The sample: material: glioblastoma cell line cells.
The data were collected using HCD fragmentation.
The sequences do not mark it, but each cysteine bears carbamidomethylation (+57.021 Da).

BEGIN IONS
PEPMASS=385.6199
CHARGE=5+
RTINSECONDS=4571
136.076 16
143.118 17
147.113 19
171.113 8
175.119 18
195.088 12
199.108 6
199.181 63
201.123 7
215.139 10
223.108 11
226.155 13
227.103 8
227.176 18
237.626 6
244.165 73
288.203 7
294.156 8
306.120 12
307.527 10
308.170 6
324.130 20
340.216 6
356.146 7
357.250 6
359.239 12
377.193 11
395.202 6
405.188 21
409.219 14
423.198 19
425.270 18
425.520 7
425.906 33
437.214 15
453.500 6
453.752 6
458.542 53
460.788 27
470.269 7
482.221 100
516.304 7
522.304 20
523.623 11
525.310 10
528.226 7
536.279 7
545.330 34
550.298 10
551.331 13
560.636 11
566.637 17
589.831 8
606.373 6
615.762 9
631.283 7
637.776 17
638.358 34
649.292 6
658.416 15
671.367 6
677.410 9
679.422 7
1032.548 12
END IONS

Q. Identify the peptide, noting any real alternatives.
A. LLEGHVPEEAGLKGHLPK
Certainty: near certain
Other candidates: n/a

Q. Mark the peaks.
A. {"y1": 147.113, "y2": 244.165, "y3": 357.250, "y5": 551.331, "y6": 679.422, "y6++": 340.216, "y8++": 425.270, "y9++": 460.788, "y9+++": 307.527, "y10++": 525.310, "y11++": 589.831, "y12++": 638.358, "y12+++": 425.906, "y15+++": 523.623, "y16+++": 566.637, "b2": 227.176, "b5": 550.298, "y2-H2O": 226.155, "y10-H2O++": 516.304, "a2": 199.181, "a5": 522.304, "internal-GHV": 294.156, "internal-EGH-H2O": 306.120, "internal-GHL": 308.170, "internal-EGH": 324.130, "internal-PEE": 356.146, "internal-EGHV": 423.198, "internal-LEGH": 437.214}

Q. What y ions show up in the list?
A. y1, y2, y3, y5, y6, y8, y9, y10, y11, y12, y15 and y16.